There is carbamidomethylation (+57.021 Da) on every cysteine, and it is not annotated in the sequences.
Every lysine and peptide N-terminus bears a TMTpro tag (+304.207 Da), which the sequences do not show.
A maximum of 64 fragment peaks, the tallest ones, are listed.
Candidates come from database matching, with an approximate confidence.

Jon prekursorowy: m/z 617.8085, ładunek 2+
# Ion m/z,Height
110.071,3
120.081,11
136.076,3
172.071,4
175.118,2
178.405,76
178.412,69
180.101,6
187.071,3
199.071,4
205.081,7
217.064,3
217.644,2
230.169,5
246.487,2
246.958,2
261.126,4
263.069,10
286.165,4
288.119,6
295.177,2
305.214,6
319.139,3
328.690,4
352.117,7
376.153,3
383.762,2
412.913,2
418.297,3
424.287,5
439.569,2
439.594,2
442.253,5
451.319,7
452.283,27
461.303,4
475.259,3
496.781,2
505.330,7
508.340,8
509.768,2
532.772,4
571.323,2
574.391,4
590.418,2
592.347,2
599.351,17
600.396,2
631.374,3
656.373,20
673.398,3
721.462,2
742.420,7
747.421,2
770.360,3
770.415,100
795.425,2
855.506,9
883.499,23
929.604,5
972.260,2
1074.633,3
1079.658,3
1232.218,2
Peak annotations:
  205.081 y2
  352.117 y3
  452.283 b1
  599.351 b2
  656.373 b3
  770.415 b4
  883.499 b5
  187.071 y2-H2O
  288.119 y3-CH4SO
  424.287 a1
  742.420 a4
  855.506 a5
  319.139 int FGN
  376.153 int LM(ox)D
  120.081 Imm-F
  305.214 cleaved tag
Sequence: FFGNLM(ox)DA
Match confidence: 0.99
Other contenders: n/a
Mods: oxidation on M6 | Precursor mass error: -0.0 ppm | Share of listed intensity explained: 46% | Backbone bonds with an ion: 6 of 7 | From protein: Phosphoglucomutase-1 (PGM1, P36871) | Location: 361-368 | Organism: Homo sapiens | Precursor neutral mass: 1233.602 Da | Cleavage: one end was not made by the enzyme | Stretches of unproven order: D7-A8

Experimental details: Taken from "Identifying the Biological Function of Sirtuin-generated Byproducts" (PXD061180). Organism of origin: Homo sapiens. Conditions of this sample: strain: HCT116; material: cell lysate; extract: soluble fraction after 48-58 °C heat gradient; multiplexed treatments: water control, O-acetyl-ADP-ribose, ADP-ribose, nicotinamide, NAD, AMP (1 mM each). Digestion was done with trypsin. Tandem mass spectra were obtained on Orbitrap Fusion Lumos by means of HCD fragmentation.